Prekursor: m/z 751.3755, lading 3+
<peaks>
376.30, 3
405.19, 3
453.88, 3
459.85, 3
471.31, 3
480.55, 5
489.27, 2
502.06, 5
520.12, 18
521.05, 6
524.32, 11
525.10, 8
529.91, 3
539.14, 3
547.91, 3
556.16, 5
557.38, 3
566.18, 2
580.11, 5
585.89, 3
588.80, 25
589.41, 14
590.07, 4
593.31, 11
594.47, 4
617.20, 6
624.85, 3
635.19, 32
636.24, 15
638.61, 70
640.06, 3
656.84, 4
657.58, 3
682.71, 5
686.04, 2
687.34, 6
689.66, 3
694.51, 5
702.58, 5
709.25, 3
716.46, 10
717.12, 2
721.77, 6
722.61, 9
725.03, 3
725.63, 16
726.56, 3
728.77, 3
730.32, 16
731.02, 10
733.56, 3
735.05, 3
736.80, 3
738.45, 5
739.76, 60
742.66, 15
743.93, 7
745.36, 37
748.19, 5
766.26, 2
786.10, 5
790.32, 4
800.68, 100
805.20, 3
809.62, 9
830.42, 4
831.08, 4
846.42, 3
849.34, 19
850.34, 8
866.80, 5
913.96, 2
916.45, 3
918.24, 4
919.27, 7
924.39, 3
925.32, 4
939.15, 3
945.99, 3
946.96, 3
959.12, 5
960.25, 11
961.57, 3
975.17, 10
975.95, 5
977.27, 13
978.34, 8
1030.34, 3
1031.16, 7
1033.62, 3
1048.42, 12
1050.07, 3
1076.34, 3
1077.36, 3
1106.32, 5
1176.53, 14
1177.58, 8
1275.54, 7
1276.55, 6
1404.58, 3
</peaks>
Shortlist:
1) [+229.1629]-ISYPDLEEVQTLDDTER (0.99)
Calculated mass: 2251.1059 Da; Mass error: -0.5 ppm; Intensity explained: 54%; Bond coverage: 10 of 16; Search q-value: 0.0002; Protein match: Deoxyuridine 5'-triphosphate nucleotidohydrolase (Dut, Q9CQ43); Protein's organism: Mus musculus; Neutral mass: 2251.105 Da; Stretches of unproven order: I1-Y3, P4-E7, E16-R17
Interpreted peaks:
405.19: y3
489.27: y8++
520.12: y4
521.05: y4 isotope
524.32: b7++
588.80: b8++
593.31: b3
594.47: b3 isotope
617.20: y5-H2O
635.19: y5
636.24: y5 isotope
638.61: b9++
730.32: y6-H2O
745.36: precursor-H2O+++
748.19: y6
800.68: b12-H2O++
809.62: b12++
830.42: y14++
849.34: y7
850.34: y7 isotope
975.17: b15++
977.27: y8
978.34: y8 isotope
1176.53: b8
1177.58: b8 isotope
1275.54: b9
1276.55: b9 isotope

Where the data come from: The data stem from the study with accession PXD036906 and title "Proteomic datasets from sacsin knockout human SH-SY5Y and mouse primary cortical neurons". The origin of the sample is Mus musculus. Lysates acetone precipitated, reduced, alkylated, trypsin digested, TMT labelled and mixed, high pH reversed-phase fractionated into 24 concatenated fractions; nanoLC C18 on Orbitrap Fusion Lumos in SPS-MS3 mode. Proteins were cut into peptides with trypsin. These are CID spectra. Fragment tolerance: 0.5 m/z.